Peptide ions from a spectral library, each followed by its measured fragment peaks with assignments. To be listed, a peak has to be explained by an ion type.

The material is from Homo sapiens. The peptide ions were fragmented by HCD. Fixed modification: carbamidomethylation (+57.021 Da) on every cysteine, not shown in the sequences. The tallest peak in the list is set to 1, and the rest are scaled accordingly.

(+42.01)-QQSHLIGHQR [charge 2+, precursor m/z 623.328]
110.072,0.131 <immonium H>;
175.119,0.219 <y1+>;
299.137,0.089 <b2+>;
303.179,0.220 <y2+>;
430.746,0.138 <y7++>;
440.236,0.111 <y3+>;
497.260,0.643 <y4+>;
523.228,0.120 <b4+>;
610.344,1.000 <y5+>;
614.322,0.071 <p-H2O++>;
636.315,0.274 <b5+>;
723.430,0.660 <y6+>;
749.393,0.087 <b6+>;
860.492,0.149 <y7+>;
947.517,0.209 <y8+>
Chance of being right: 99%

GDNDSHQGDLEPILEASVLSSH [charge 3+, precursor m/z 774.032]
110.072,0.120 <immonium H>;
156.078,0.302 <y1+>;
183.150,0.523 <PI-CO internal>;
211.146,0.365 <PI internal>;
215.141,0.081 <LE-CO internal>;
225.099,0.076 <y2-H2O+>;
227.104,0.074 <EP internal>;
243.110,0.189 <y2+>;
243.135,0.153 <LE internal>;
314.173,0.037 <LEA internal>;
324.231,0.139 <PIL internal>;
330.143,0.375 <y3+>;
340.189,0.029 <LEP internal>;
443.227,0.281 <y4+>;
453.274,0.145 <LEPI internal>;
454.663,0.018 <b9-H2O++>;
463.670,0.020 <b9++>;
511.701,0.028 <b10-NH3++>;
520.208,0.031 <b10++>;
542.298,0.169 <y5+>;
575.732,0.018 <b11-H2O++>;
576.223,0.081 <b11-NH3++>;
576.821,0.453 <y11++>;
584.735,0.028 <b11++>;
624.258,0.036 <b12-H2O++>;
624.747,0.033 <b12-NH3++>;
626.224,0.063 <b6+>;
629.330,0.354 <y6+>;
633.261,0.320 <b12++>;
689.800,0.135 <b13++>;
690.302,0.165 <b13++ M+1>;
700.367,0.477 <y7+>;
746.344,0.081 <b14++>;
746.843,0.085 <b14++ M+1>;
754.282,0.156 <b7+>;
768.359,0.029 <p-NH3+++>;
810.859,0.029 <b15++>;
811.407,0.135 <y8-H2O+>;
829.410,0.479 <y8+>;
908.315,0.030 <b9-H2O+>;
909.308,0.073 <b9-NH3+>;
924.486,0.027 <y9-H2O+>;
926.331,0.238 <b9+>;
942.494,0.723 <y9+>;
1021.402,0.030 <b10-H2O+>;
1022.391,0.061 <b10-NH3+>;
1039.413,0.301 <b10+>;
1055.590,0.123 <y10+>;
1140.464,0.061 <a11+>;
1150.444,0.078 <b11-H2O+>;
1151.445,0.093 <b11-H2O+ M+1>;
1152.646,0.276 <y11+>;
1168.458,1.000 <b11+>;
1378.598,0.114 <b13+>
Chance of being right: 99%

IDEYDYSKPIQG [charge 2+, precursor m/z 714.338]
136.076,0.427 <immonium Y>;
183.150,0.237 <PI-CO internal>;
186.088,0.516 <y2-H2O+>;
187.072,0.272 <y2-NH3+>;
201.124,0.461 <a2+>;
204.099,0.406 <y2+>;
211.146,0.075 <PI internal>;
216.136,0.217 <SK internal>;
217.083,0.175 <DE-CO internal>;
229.119,1.000 <b2+>;
245.077,0.475 <DE internal>;
251.103,0.076 <YS internal>;
279.098,0.188 <YD internal>;
317.187,0.049 <y3+>;
330.169,0.046 <a3+>;
339.204,0.306 <PIQ internal>;
339.240,0.068 <KPI internal>;
340.153,0.046 <b3-H2O+>;
348.123,0.061 <DYS-H2O internal>;
358.163,0.396 <b3+>;
366.131,0.061 <DYS internal>;
390.132,0.107 <DEY-H2O internal>;
397.210,0.066 <y4-NH3+>;
408.142,0.303 <DEY internal>;
414.238,0.687 <y4+>;
523.168,0.081 <DEYD internal>;
542.329,0.222 <y5+>;
618.241,0.059 <b5-H2O+>;
629.363,0.300 <y6+>;
792.427,0.410 <y7+>;
907.453,0.304 <y8+>;
1070.526,0.215 <y9+>
Chance of being right: 99%

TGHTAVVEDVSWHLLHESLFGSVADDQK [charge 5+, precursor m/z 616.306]
110.072,0.083 <immonium H>;
120.081,0.168 <immonium F>;
129.103,0.074 <y1-H2O+>;
147.113,0.042 <y1+>;
159.092,0.045 <immonium W>;
159.113,0.043 <VS-CO internal>;
187.071,0.031 <AD internal>;
187.108,0.030 <VS internal>;
239.114,0.025 <HT internal>;
244.093,0.034 <DQ internal>;
257.161,0.083 <y2-H2O+>;
258.144,0.169 <y2-NH3+>;
274.118,0.046 <SW internal>;
275.171,0.178 <y2+>;
288.635,0.064 <y5++>;
296.135,0.089 <b3+>;
302.099,0.036 <ADD internal>;
338.169,0.031 <y6++>;
373.172,0.024 <y3-NH3+>;
390.198,0.152 <y3+>;
397.183,0.050 <b4+>;
430.157,0.029 <ADDQ internal>;
450.209,0.060 <b5-H2O+>;
455.718,0.024 <b9++>;
468.220,0.107 <b5+>;
488.199,0.025 <y4-NH3+>;
505.225,0.391 <y4+>;
539.296,0.028 <a6+>;
549.277,0.060 <b15+++>;
567.289,0.251 <b6+>;
576.263,1.000 <y5+>;
637.982,0.082 <b17+++>;
648.349,0.023 <b7-H2O+>;
661.325,0.265 <y17+++>;
666.356,0.083 <b7+>;
666.994,0.293 <b18+++>;
675.330,0.134 <y6+>;
704.690,0.079 <b19+++>;
710.342,0.031 <b13++>;
753.710,0.040 <b20+++>;
754.043,0.060 <b20+++ M+1>;
762.364,0.056 <y7+>;
766.878,0.039 <b14++>;
772.720,0.130 <b21+++>;
795.399,0.025 <b8+>;
801.378,0.026 <y8-H2O+>;
801.732,0.048 <b22+++>;
819.387,0.077 <y8+>;
823.417,0.039 <b15++>;
891.951,0.025 <b16++>;
910.428,0.117 <b9+>;
948.438,0.038 <y9-H2O+>;
956.473,0.031 <b17++>;
990.986,0.060 <b18-H2O++>;
999.986,0.063 <b18++>;
1000.490,0.090 <b18++ M+1>;
1009.495,0.022 <b10+>;
1047.532,0.052 <b19-H2O++>;
1056.539,0.036 <b19++>;
1057.037,0.056 <b19++ M+1>;
1078.521,0.024 <b11-H2O+>
Chance of being right: 99%

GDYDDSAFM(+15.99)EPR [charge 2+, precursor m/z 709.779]
120.081,0.024 <immonium F>;
136.075,1.000 <immonium Y>;
145.061,0.018 <a2+>;
173.055,0.093 <b2+>;
175.119,0.065 <y1+>;
185.054,0.011 <DS-H2O internal>;
203.066,0.016 <DS internal>;
251.101,0.116 <DY-CO internal>;
272.171,0.454 <y2+>;
279.097,0.273 <DY internal>;
308.124,0.020 <a3+>;
318.095,0.021 <DDS internal>;
336.118,0.069 <b3+>;
389.129,0.016 <DDSA internal>;
394.122,0.177 <DYD internal>;
401.215,0.147 <y3+>;
433.136,0.051 <b4-H2O+>;
451.144,0.072 <b4+>;
481.157,0.021 <YDDS internal>;
484.248,0.065 <y4-CH4SO+>;
548.166,0.051 <b5-H2O+>;
548.248,0.263 <y4+>;
566.175,0.061 <b5+>;
614.751,0.022 <y10-H2O++>;
631.320,0.204 <y5-CH4SO+>;
635.192,0.020 <b6-H2O+>;
695.317,0.551 <y5+>;
706.230,0.028 <b7-H2O+>;
766.352,0.368 <y6+>;
789.387,0.175 <y7-CH4SO+>;
853.386,0.422 <y7+>;
904.417,0.159 <y8-CH4SO+>;
950.399,0.029 <y8-H2O+>;
968.411,0.415 <y8+>;
1019.441,0.188 <y9-CH4SO+>;
1083.439,0.398 <y9+>
Chance of being right: 99%